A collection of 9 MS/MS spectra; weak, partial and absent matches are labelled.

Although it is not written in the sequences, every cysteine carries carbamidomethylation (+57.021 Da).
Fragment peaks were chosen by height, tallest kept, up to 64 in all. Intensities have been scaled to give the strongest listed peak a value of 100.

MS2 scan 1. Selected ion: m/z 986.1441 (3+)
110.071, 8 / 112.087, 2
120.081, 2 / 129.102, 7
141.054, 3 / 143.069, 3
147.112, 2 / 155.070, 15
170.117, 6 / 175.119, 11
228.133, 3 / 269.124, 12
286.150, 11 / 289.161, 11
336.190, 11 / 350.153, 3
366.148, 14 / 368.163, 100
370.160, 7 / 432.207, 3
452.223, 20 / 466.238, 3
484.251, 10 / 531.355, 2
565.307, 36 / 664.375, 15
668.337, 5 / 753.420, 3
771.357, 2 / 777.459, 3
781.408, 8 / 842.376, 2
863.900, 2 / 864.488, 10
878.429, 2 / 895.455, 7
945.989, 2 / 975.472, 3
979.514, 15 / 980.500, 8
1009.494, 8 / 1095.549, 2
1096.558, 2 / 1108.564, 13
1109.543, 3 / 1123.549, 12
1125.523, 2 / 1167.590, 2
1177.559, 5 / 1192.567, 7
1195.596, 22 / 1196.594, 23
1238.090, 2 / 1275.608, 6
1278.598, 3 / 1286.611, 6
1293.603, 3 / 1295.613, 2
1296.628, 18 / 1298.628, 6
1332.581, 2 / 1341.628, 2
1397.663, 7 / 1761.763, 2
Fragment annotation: 112.087 = imm R-17, 120.081 = imm F, 175.119 = y1, 289.161 = y2, 452.223 = y3, 484.251 = internal-ERPT, 565.307 = y4, 664.375 = y5, 771.357 = b13-18^2+, 777.459 = y6, 864.488 = y7, 979.514 = y8, 1108.564 = y9, 1195.596 = y10, 1196.594 = y10 iso1, 1296.628 = y11, 1397.663 = y12
Candidate: FKERPTPSLN[Deamidated]NNCTTSEDSLVLYNR
Match confidence: 30%
Not ruled out: FKERPTPSLNN[Deamidated]NCTTSEDSLVLYNR (25%); FKERPTPSLNNN[Deamidated]CTTSEDSLVLYNR (20%); FKERPTPSLNNNCTTSEDSLVLYNR selected as M+1 (20%)
Protein match: Bifunctional glutamate/proline--tRNA ligase (EPRS1, P07814); Position in protein: 732-756; Taxon: Homo sapiens

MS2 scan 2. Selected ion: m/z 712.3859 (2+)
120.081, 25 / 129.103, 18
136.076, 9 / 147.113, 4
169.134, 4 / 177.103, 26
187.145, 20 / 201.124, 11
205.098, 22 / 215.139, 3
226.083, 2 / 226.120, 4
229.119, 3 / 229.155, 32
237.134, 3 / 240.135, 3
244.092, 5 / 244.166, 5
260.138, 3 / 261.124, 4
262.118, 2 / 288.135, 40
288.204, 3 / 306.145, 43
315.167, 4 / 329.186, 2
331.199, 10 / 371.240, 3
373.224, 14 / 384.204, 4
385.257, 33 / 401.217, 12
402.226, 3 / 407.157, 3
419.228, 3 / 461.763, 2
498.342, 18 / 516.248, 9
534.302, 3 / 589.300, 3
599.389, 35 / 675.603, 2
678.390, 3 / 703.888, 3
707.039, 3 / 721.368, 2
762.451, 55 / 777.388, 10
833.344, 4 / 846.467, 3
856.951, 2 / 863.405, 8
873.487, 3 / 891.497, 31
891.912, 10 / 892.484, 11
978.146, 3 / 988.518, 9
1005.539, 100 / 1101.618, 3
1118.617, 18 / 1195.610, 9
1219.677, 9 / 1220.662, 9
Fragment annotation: 120.081 = imm F, 136.076 = imm Y, 177.103 = a2, 187.145 = internal-TI-28, 205.098 = b2, 215.139 = internal-TI, 226.083 = internal-NE-18, 229.155 = y2, 244.092 = internal-NE, 288.135 = b3-18, 306.145 = b3, 329.186 = internal-TIN, 371.240 = internal-TIR, 385.257 = y3, 401.217 = b4-18, 407.157 = internal-NEY, 419.228 = b4, 498.342 = y4, 516.248 = b5-17, 534.302 = internal-YTIR, 589.300 = b10-18^2+, 599.389 = y5, 762.451 = y6, 873.487 = y7-18, 891.497 = y7, 988.518 = y8-17, 1005.539 = y8, 1118.617 = y9, 1195.610 = b10, 1219.677 = y10
Candidate: GFTINEYTIRPL
Match confidence: 99%
PTMs: none; Calculated mass: 1422.7507 Da; Protein match: DNA polymerase beta (POLB, P06746); Position in protein: 290-301; Taxon: Homo sapiens

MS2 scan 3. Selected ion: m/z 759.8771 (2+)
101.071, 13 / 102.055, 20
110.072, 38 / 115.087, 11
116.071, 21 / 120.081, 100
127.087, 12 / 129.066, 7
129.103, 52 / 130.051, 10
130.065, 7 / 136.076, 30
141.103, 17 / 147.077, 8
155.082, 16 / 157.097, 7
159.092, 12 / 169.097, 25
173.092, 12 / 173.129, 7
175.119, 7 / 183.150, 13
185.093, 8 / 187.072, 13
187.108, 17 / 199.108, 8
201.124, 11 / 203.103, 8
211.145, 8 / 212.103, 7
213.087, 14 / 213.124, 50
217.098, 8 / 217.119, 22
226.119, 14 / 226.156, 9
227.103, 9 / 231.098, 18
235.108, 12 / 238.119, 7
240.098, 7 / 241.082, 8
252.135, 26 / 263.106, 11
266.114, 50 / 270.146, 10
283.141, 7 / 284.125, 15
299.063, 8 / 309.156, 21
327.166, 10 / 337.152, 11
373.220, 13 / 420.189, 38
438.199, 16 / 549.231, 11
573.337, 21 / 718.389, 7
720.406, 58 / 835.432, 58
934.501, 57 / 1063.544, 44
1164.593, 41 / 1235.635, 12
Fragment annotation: 102.055 = a1, 120.081 = imm F, 127.087 = internal-GP-28, 141.103 = internal-PA-28, 155.082 = internal-GP, 169.097 = internal-PA, 173.092 = internal-AT, 173.129 = internal-SL-28, 187.072 = b2, 199.108 = y2-18, 201.124 = internal-SL, 203.103 = internal-TE-28, 213.087 = internal-TE-18, 217.098 = internal-FS-18, 217.119 = y2, 226.119 = internal-GPA, 231.098 = internal-TE, 235.108 = internal-FS, 252.135 = internal-PAT-18, 263.106 = internal-DF, 266.114 = b3-18, 270.146 = internal-PAT, 284.125 = b3, 327.166 = internal-GPAT, 337.152 = b4-18, 373.220 = y3, 438.199 = b5-18, 573.337 = y5, 720.406 = y6, 835.432 = y7, 934.501 = y8, 1063.544 = y9, 1164.593 = y10, 1235.635 = y11
Candidate: EGPATEVDFSLRPT
Match confidence: 99%
PTMs: none; Calculated mass: 1517.7362 Da; Protein match: Carboxypeptidase D (CPD, O75976); Position in protein: 449-462; Taxon: Homo sapiens

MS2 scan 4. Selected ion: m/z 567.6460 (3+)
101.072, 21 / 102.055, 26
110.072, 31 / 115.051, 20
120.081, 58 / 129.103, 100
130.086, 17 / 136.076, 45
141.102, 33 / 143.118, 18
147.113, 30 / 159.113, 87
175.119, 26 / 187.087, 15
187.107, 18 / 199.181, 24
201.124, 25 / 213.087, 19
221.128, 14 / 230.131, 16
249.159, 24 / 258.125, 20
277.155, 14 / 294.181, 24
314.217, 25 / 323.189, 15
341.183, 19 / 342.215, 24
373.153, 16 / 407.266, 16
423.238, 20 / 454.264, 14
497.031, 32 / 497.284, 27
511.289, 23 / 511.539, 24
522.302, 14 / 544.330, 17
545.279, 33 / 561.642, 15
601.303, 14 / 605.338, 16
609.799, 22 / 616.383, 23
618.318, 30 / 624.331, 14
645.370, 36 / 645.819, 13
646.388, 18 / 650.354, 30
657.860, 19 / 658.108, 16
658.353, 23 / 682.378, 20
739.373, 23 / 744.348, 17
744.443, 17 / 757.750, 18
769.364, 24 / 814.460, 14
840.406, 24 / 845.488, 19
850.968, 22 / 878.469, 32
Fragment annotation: 110.072 = imm H, 120.081 = imm F, 129.103 = y1-18, 130.086 = y1-17, 147.113 = y1, 213.087 = b2, 277.155 = y2-17, 294.181 = y2, 323.189 = y5^2+, 341.183 = b3, 407.266 = y3, 454.264 = b4, 544.330 = y4, 561.642 = prec-18^3+, 624.331 = y11^2+, 645.370 = y5, 682.378 = b6, 744.443 = y6, 845.488 = y7, 850.968 = prec^2+
Candidate: PDKLLDSSTVTHLFK
Match confidence: 99%
PTMs: none; Calculated mass: 1699.9145 Da; Protein match: Proteasome subunit alpha type-6 (PSMA6, P60900); Position in protein: 57-71; Taxon: Homo sapiens

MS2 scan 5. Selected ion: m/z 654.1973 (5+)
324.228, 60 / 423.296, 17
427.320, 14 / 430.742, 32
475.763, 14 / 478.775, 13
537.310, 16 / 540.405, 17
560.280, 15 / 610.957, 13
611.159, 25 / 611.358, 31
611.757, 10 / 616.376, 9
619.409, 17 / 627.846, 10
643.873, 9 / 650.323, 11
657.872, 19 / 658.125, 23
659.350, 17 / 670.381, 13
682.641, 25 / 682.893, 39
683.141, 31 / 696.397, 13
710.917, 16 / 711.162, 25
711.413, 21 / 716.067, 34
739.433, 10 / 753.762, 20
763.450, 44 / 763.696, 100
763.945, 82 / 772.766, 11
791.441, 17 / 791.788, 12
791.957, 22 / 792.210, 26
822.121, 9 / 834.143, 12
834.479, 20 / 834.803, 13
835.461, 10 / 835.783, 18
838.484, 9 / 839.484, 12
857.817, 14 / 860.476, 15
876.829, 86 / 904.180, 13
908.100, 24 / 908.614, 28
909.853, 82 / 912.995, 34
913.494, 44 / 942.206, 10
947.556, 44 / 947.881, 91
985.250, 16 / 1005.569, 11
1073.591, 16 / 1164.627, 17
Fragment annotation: 791.441 = y6-17
Candidate: SQ[Deamidated]PILVKEIIEPPKIRIPRHLKQTYIR
Match confidence: 35%
Not ruled out: SQPILVKEIIEPPKIRIPRHLKQ[Deamidated]TYIR (20%); something else (45%)

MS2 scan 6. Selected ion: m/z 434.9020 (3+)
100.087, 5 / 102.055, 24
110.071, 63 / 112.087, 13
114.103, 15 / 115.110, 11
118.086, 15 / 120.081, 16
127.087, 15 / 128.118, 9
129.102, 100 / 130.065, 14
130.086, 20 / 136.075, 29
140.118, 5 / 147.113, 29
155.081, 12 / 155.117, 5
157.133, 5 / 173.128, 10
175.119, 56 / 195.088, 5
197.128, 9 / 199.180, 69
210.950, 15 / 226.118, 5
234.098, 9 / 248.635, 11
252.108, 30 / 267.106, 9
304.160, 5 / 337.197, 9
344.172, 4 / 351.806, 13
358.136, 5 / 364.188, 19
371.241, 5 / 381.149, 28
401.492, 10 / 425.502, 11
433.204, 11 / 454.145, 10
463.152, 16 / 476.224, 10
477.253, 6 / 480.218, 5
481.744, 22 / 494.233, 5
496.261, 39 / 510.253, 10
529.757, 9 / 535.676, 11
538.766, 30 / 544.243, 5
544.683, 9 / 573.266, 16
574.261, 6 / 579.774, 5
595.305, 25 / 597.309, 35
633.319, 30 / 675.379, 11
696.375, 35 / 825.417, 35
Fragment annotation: 102.055 = imm E, 110.071 = imm H, 112.087 = imm R-17, 175.119 = y1, 199.180 = a2, 248.635 = y4^2+, 252.108 = internal-GGH, 304.160 = b6^2+, 381.149 = internal-GGHE, 481.744 = y8^2+, 496.261 = y4, 510.253 = y9^2+, 529.757 = y10-18^2+, 538.766 = y10^2+, 595.305 = y11^2+, 597.309 = y5, 696.375 = y6, 825.417 = y7
Candidate: IIGGHEVTPHSR
Match confidence: 99%
PTMs: none; Calculated mass: 1301.6840 Da; Protein match: Serine protease 57 (PRSS57, Q6UWY2); Position in protein: 34-45; Taxon: Homo sapiens

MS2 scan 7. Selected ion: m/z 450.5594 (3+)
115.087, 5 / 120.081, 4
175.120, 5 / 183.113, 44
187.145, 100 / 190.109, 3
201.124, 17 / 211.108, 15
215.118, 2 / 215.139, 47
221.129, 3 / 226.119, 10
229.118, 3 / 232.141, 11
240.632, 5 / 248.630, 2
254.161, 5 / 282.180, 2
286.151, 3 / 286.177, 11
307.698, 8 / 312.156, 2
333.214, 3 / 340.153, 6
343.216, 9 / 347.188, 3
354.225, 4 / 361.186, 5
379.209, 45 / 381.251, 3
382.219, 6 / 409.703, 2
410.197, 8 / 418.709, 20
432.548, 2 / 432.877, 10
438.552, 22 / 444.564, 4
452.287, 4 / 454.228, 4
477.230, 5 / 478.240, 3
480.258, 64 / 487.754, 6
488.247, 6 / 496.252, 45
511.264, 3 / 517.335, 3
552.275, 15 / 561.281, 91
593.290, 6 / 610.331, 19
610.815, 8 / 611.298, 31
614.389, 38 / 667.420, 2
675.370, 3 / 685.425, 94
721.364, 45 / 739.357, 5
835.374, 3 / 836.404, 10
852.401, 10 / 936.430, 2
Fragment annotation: 120.081 = imm F, 175.120 = y1, 190.109 = y3^2+, 201.124 = a2, 211.108 = b2-18, 226.119 = internal-PQ, 229.118 = b2, 232.141 = y2, 240.632 = y4^2+, 248.630 = b4-18^2+, 254.161 = internal-RP, 286.151 = internal-ER, 340.153 = b3-18, 361.186 = b6-18^2+, 379.209 = y3, 382.219 = internal-RPQ, 409.703 = y7-18^2+, 410.197 = y7-17^2+, 418.709 = y7^2+, 477.230 = b8-18^2+, 480.258 = y4, 487.754 = y8-18^2+, 488.247 = y8-17^2+, 496.252 = b4-18, 511.264 = internal-ERPQ, 552.275 = y9-18^2+, 561.281 = y9^2+, 593.290 = y5-18, 610.815 = y10^2+, 611.298 = y5, 721.364 = b6-18, 739.357 = y6, 836.404 = y7, 852.401 = b7-18
Candidate: Q[Deamidated]VERPQMTFGR
Match confidence: 99%
PTMs: deamidation on Q1; Calculated mass: 1348.6558 Da

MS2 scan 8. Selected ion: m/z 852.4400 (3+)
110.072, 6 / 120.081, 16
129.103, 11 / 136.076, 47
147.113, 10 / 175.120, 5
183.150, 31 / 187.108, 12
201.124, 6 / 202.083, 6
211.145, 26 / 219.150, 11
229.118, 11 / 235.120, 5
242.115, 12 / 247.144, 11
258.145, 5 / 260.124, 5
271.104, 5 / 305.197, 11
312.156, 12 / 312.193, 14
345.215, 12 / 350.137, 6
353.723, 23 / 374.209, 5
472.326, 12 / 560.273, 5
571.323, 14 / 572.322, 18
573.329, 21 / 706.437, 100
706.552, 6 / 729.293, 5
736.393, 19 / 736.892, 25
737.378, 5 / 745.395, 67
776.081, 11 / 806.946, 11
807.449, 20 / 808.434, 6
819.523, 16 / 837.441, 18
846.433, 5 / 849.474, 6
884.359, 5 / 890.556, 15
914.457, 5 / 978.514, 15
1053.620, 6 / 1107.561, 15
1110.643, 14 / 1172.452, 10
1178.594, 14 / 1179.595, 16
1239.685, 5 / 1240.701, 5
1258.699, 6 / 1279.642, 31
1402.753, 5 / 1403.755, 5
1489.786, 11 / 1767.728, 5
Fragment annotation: 120.081 = imm F, 129.103 = y1-18, 147.113 = y1, 258.145 = y2-18, 312.156 = internal-DVP, 312.193 = internal-PLT, 736.393 = y13-18^2+, 736.892 = y13-18^2+ iso1, 745.395 = y13^2+, 846.433 = prec-18^3+, 849.474 = y7, 978.514 = y8, 1107.561 = y9, 1178.594 = y10, 1179.595 = y10 iso1, 1279.642 = y11, 1489.786 = y13
Candidate: QLTSM[Oxidation]FKDVPLTAEEVEFVVEK
Match confidence: 90%
PTMs: oxidation on M5; Calculated mass: 2554.2877 Da; Protein match: Fanconi anemia group I protein (FANCI, Q9NVI1); Position in protein: 176-197; Taxon: Homo sapiens

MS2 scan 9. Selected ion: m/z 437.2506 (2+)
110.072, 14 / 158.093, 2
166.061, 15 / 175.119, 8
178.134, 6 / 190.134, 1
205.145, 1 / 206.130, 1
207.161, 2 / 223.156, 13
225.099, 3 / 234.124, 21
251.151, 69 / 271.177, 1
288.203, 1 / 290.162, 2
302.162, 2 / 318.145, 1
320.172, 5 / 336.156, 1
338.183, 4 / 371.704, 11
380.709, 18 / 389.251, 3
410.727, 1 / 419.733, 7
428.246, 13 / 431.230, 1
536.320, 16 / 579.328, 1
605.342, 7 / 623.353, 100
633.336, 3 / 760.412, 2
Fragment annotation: 110.072 = imm H, 158.093 = y1-17, 175.119 = y1, 223.156 = a2, 225.099 = internal-HS, 234.124 = b4-18^2+, 251.151 = b2, 271.177 = y2-17, 288.203 = y2, 318.145 = internal-SFT-18, 320.172 = b3-18, 336.156 = internal-SFT, 338.183 = b3, 371.704 = y6-18^2+, 380.709 = y6^2+, 389.251 = y3, 428.246 = prec-18^2+, 536.320 = y4, 605.342 = y5-18, 623.353 = y5, 760.412 = y6
Candidate: LHSFTLR
Match confidence: 95%
PTMs: none; Calculated mass: 872.4868 Da

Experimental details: The analysed material came from Homo sapiens. Which fragmentation method? HCD.